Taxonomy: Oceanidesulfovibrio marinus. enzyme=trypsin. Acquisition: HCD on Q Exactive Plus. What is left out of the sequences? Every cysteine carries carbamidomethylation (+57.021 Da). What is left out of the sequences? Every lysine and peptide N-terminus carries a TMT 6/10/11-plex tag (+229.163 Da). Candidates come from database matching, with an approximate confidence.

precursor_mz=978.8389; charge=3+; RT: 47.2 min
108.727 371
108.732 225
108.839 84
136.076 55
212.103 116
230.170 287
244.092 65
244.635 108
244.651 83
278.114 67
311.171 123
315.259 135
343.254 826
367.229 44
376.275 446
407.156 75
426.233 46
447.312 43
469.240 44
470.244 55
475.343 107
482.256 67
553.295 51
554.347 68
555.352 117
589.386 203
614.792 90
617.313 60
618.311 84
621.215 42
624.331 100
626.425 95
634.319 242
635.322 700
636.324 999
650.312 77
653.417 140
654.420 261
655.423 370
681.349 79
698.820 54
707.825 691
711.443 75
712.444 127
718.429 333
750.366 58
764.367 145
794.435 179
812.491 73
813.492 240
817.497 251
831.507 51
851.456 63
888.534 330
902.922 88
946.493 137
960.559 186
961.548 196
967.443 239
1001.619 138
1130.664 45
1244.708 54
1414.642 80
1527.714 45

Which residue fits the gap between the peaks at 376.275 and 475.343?
Gap: 99.068 | Match: valine (V) | Residue mass: 99.068

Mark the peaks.
y1+ +K = 376.275, y2+ +V = 475.343, y3+ +N = 589.386, y4+ +E = 718.429, y5+ +V = 817.497, y6+ +A = 888.534, y7+ +I = 1001.619, y8+ +E = 1130.664, y9+ +N = 1244.708, b1+ +H = 367.229, b2+ +D = 482.256, b3+ +A = 553.295, b4+ +A = 624.331, b5+ +G = 681.349, b6+ +I = 794.435, b7+ +G = 851.456, b7++ = 426.233, b10++ +FDD = 614.792, b11++ +A = 650.312, b12+ +D = 1414.642, b12++ = 707.825, b13+ +I = 1527.714, b13++ = 764.367, b15++ +YN = 902.922, b16++ +E = 967.443, b12-H2O++ = 698.820, int(YNE) = 407.156, immonium Y = 136.076, tag ion = 230.170

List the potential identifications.
1. HDAAGIGFDDADIYNEIAVENVK, probability 99%

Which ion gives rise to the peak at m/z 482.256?
That peak, m/z 482.256, is b2+: the first 2 residues (HD), charge 1+.

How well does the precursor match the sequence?
Expected m/z 978.8344; deviation +4.6 ppm.

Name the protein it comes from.
Nucleoside deaminase (E8L03_15335, A0ABX6NNU7), residues 98 to 120.